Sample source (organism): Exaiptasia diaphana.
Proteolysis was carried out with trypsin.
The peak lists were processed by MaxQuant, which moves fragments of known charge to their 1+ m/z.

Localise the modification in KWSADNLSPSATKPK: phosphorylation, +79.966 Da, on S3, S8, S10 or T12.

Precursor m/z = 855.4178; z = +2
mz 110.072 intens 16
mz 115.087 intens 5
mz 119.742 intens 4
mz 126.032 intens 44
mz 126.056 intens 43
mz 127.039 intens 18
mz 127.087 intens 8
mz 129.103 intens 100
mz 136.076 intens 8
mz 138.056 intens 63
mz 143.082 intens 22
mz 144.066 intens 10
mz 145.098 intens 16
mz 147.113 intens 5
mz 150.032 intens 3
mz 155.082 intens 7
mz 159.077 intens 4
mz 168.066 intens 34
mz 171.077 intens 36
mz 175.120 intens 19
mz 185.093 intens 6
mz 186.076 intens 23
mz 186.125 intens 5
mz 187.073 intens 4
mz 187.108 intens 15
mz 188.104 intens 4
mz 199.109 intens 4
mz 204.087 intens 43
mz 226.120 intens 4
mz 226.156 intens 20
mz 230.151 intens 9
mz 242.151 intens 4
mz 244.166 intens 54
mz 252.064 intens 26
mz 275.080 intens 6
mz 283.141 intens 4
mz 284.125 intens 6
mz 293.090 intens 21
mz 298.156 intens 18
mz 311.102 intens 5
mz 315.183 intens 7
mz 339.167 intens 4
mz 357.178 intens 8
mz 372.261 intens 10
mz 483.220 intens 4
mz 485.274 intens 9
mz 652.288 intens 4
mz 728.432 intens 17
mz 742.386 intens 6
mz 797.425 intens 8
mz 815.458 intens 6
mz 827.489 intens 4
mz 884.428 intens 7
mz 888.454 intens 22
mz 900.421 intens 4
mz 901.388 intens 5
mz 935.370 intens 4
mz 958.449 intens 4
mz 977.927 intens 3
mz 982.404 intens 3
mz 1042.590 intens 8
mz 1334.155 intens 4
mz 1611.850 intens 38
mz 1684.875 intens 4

Site = S3; peptide = KWS(ph)ADNLSPSATKPK. Judged by y(8) at 815.458 and y(10) at 1042.590, the fit is to S3 and not to S8. The fragment evidence, y(7) at 728.432, y(8) at 815.458 and y(10) at 1042.590, agrees with S3 but not with S10. y(7) at 728.432, y(8) at 815.458 and y(10) at 1042.590: consistent with S3, not with T12.

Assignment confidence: 99%
Assignments: [(129.103, "y(1)-H2O"), (147.113, "y(1)"), (226.156, "y(2)-H2O"), (244.166, "y(2)"), (298.156, "b(2)-NH3"), (315.183, "b(2)"), (372.261, "y(3)"), (728.432, "y(7)"), (742.386, "y(14)-H3PO4++"), (815.458, "y(8)"), (884.428, "b(8)-H3PO4"), (982.404, "b(8)"), (1042.590, "y(10)")]